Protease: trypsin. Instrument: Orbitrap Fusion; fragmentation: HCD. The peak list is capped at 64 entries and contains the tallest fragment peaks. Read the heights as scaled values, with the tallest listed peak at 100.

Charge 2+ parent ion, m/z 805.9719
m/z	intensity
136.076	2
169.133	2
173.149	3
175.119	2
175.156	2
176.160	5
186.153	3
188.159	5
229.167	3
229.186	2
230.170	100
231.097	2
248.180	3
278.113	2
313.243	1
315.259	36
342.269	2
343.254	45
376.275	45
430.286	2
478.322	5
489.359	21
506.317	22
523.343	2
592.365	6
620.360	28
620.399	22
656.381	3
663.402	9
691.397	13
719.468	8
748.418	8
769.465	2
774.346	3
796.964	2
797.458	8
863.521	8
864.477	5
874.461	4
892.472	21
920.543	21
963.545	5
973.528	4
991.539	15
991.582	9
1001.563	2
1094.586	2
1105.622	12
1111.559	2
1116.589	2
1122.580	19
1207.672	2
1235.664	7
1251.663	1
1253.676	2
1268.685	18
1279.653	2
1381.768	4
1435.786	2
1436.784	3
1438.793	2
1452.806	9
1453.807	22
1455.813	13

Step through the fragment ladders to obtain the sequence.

A precursor at m/z 805.9719 with charge 2+ means a neutral mass of 1609.929 Da.

From a start of water plus a proton (19.018), the y ions read from the C-terminal end:
y1 376.275: +357.257 = K(+229.16)
y2 489.359: +113.084 = L/I
y3 620.399: +131.040 = M
y4 719.468: +99.069 = V
y6 863.521: +144.053 = a gap consistent with G + S
y7 920.543: +57.022 = G
y8 991.582: +71.039 = A
y9 1105.622: +114.040 = N
y10 1268.685: +163.063 = Y
The whole peptide (MH+) lies 342.25 above the last y ion, matching L/I with the terminal +229.16

b-ion series, N-terminus onward, starting at 1.007 (a proton):
b1 343.254: +342.247 = L/I with the terminal +229.16
b2 506.317: +163.063 = Y
b3 620.360: +114.043 = N
b4 691.397: +71.037 = A
b5 748.418: +57.021 = G
b7 892.472: +144.054 = a gap consistent with G + S
b8 991.539: +99.067 = V
b9 1122.580: +131.041 = M
b10 1235.664: +113.084 = L/I
Last b -> MH+ - H2O (whole peptide): 357.26 = K(+229.16)

These singly charged ions give only part of the sequence: (+229.16)-LYNAG<gap 144.054>VMLK(+229.16). Any L could be I.

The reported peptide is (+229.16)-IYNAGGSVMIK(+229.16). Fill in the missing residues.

GS weighs 144.053, for the gap of 144.054.
Whole peptide: calculated 1609.927 Da, measured 1609.929.

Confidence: 99%
Fragment matches: intact tag (230.170), y1+ (376.275), b1+ (343.254), a1+ (315.259), b3+ (620.360), y3+ (620.399), b2+ (506.317), b7+ (892.472), y2+ (489.359), y7+ (920.543), b9+ (1122.580), y10+ (1268.685), b8+ (991.539), b4+ (691.397), y9+ (1105.622), a4+ (663.402), y8+ (991.582), precursor-NH3++ (797.458), y4+ (719.468), b5+ (748.418), y6+ (863.521), b10+ (1235.664), a3+ (592.365), a2+ (478.322), a8+ (963.545), a7+ (864.477), b7-H2O+ (874.461), b8-H2O+ (973.528), precursor-H2O++ (796.964), imm(Y) (136.076), YN internal (278.113), a9+ (1094.586), a10+ (1207.672), y10-NH3+ (1251.663)